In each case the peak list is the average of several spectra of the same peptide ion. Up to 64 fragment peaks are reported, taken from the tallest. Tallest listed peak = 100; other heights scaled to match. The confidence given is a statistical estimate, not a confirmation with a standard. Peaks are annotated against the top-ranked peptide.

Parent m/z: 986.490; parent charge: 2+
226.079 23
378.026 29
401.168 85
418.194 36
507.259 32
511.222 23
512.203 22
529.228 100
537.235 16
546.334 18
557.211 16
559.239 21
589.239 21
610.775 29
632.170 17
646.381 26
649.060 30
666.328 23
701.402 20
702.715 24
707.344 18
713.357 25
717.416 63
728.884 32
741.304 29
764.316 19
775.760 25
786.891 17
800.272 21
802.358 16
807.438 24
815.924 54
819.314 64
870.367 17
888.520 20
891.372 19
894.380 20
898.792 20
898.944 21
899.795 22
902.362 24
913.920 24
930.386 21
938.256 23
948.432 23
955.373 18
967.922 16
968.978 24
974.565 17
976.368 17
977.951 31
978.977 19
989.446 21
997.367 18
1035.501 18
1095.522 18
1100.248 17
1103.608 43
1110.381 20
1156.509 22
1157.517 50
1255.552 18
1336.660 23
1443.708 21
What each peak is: 401.17 is b4, 511.22 is b5-H2O, 512.20 is b5-NH3, 529.23 is b5, 557.21 is internal PDQES, 646.38 is y6, 713.36 is y14-H2O++, 717.42 is y7, 741.30 is b7, 898.94 is y17-NH3++, 974.57 is y10, 977.95 is parent-NH3++, 1103.61 is y11, 1255.55 is b12, 1443.71 is y14
Interpretation: ASNQQPDQESGIATSALVR
Certainty: 90%
Modified residues: none
Calculated mass: 1970.9657 Da
Stretches of unproven order: A1-Q4, P6-D7, S10-I12, T14-R19

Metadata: Organism: Zea mays. Note that fragmentation was by CID.